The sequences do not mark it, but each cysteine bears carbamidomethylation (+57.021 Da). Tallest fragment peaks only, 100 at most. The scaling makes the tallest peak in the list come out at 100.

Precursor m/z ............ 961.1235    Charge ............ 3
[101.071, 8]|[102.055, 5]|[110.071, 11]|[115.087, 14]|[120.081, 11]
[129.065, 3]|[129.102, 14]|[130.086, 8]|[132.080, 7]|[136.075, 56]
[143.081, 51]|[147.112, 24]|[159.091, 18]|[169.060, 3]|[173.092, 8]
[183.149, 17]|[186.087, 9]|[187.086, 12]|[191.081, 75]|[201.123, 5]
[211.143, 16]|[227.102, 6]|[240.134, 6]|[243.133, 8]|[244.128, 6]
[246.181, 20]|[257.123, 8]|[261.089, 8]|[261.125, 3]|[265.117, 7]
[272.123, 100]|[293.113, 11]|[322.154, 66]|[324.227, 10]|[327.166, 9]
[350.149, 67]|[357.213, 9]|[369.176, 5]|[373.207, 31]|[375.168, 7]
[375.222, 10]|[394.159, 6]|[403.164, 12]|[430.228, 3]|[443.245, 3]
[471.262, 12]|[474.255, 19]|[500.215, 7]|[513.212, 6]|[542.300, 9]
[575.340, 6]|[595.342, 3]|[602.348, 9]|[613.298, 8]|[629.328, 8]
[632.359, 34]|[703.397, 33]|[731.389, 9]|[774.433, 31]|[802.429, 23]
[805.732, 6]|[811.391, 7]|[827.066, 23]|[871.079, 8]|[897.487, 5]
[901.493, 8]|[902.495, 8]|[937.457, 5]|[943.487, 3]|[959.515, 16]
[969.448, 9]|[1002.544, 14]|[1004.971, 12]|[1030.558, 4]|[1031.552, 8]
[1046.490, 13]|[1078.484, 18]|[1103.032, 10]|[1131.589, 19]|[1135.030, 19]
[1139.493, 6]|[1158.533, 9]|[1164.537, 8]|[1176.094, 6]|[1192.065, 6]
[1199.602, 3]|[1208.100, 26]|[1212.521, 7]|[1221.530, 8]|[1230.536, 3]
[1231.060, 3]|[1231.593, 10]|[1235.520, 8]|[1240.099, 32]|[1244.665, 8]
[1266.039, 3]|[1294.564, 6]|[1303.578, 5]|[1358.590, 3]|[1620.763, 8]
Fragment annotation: b3+ (272.123), b2+ (143.081), y23++ (1240.099), y3+ (373.207), y23-CH4SO++ (1208.100), y1+ (147.112), y7+ (802.429), y10+ (1131.589), y4+ (474.255), y21++ (1135.030), y20++ (1078.484), y1-H2O+ (129.102), a2+ (115.087), y9+ (1002.544), y20-CH4SO++ (1046.490), b4+ (403.164), PIIM[+15.9949] internal (471.262), y19++ (1004.971), PII internal (324.227), y23-NH3++ (1231.593), y21-CH4SO++ (1103.032), PIIM[+15.9949]A internal (542.300), y5+ (602.348), y18++ (969.448), y6+ (731.389), y1-NH3+ (130.086), y8+ isotope (902.495), y8+ (901.493), PIIM[+15.9949]AS internal (629.328), y11+ (1244.665), y15+ (1620.763), b6+ (613.298), b5+ (500.215), a4+ (375.168), a3+ (244.128), imm(E) (102.055), y18-CH4SO++ (937.457), IETV internal (443.245), AEKT internal (430.228)
Possible peptides:
#1 AAEMPIIM[+15.9949]ASTEGGM[+15.9949]DIETVAEKTPEK (confidence 99%)
PTMs: oxidation on M8 and oxidation on M15; Precursor error: +1.5 ppm; Backbone bonds with an ion: 19 of 26; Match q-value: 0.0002; Measured neutral mass: 2880.349 Da

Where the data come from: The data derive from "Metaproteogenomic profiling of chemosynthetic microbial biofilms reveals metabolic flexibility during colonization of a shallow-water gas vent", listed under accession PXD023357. Sample details: organism: microbial mat metagenome (Epsilon- and Gammaproteobacteria); material: filamentous microbial biofilm; setting: shallow-water marine gas vent, about 3 m depth; extract: total protein, Laemmli buffer and urea, in-gel trypsin digest; method: label-free nanoLC-MS/MS, C18, Q Exactive HF, data-dependent acquisition. enzyme=trypsin.